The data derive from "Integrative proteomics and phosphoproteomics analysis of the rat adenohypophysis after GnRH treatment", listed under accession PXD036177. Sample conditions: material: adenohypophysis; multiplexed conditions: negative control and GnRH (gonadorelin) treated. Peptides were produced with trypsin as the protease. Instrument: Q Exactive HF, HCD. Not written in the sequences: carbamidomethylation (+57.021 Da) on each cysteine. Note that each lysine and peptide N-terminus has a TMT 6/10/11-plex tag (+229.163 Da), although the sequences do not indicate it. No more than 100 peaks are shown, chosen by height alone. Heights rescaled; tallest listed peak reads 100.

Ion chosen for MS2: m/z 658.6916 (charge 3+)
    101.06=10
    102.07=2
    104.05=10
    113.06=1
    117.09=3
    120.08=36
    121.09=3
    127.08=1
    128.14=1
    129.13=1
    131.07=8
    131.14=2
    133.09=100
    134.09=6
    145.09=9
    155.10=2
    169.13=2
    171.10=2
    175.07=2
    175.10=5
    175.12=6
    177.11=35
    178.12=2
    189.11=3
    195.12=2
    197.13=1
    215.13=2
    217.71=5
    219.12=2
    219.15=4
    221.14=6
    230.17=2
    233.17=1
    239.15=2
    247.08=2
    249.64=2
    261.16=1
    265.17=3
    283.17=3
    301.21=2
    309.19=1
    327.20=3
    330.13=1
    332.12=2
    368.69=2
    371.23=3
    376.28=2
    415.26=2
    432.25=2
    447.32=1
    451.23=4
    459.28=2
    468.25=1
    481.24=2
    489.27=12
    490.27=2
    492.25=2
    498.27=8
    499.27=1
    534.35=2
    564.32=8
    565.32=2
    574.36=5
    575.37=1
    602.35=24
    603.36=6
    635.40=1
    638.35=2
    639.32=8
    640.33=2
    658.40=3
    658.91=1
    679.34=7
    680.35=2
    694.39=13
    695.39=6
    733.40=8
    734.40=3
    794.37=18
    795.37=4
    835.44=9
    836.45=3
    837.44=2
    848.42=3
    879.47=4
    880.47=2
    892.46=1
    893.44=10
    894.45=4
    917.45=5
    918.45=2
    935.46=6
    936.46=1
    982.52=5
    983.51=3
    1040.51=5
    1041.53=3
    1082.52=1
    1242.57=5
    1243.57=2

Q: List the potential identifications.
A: MMFPVFLGQPVPPER
Chance of being right: 99%

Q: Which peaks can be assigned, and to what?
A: 120.08 imm. F, 694.39 y6, 104.05 imm. M, 835.44 b5, 639.32 b3, 498.27 y4, 733.40 y13-NH3(2+), 175.12 y1, 695.39 y6 iso1, 982.52 b6, 879.47 y8, 836.45 b5 iso1, 983.51 b6 iso1, 121.09 imm. F iso1, 481.24 y4-NH3, 249.64 y4(2+), 640.33 b3 iso1, 880.47 y8 iso1, 230.17 intact tag, 131.14 reporter, 492.25 b2, 499.27 y4 iso1, 128.14 reporter, 129.13 reporter

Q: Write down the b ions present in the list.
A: b2, b3, b5 and b6.